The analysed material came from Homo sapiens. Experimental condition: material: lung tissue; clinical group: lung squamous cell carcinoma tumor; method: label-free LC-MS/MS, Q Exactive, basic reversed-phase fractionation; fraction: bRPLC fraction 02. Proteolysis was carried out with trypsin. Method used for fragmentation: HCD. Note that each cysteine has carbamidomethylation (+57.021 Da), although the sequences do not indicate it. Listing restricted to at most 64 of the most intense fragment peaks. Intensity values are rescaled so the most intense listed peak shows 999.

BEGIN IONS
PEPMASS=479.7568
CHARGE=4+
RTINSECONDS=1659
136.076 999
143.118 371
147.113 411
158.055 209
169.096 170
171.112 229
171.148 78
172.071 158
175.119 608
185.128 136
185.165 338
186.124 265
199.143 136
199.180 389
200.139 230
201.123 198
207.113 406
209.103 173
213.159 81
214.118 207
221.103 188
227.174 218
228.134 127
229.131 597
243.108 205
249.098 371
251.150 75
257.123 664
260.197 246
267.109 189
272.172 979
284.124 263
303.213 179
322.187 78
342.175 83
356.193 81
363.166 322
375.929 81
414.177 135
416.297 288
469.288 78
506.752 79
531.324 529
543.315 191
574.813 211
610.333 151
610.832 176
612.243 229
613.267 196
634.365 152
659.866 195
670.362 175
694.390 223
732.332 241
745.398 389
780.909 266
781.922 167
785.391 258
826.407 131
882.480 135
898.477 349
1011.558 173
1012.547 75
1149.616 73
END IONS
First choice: (carb)-GGVVAGNVAHILDSNHGKK (prob. 99%)
Theoretical neutral mass: 1915.0024 Da
Intensity explained: 30%
Source protein: Superkiller complex protein 3 (SKIC3, Q6PGP7)
Position in protein: 1213-1231
Taxon: Homo sapiens
Interpreted peaks: 147.113 is y1+ +K, 469.288 is y4+ +HGK, 670.362 is y6+ +SN, 785.391 is y7+ +D, 898.477 is y8+ +L, 1011.558 is y9+ +I, 574.813 is y10++ +H, 610.333 is y11++ +A, 659.866 is y12++ +V, 745.398 is y14++ +GN, 780.909 is y15++ +A, 158.055 is b2+ +(carb)-GG, 257.123 is b3+ +V, 356.193 is b4+ +V, 229.131 is a3+, 228.134 is int. VAG, 243.108 is int. AGN, 322.187 is int. AHI, 342.175 is int. VAGN, 610.832 is y11++ isotope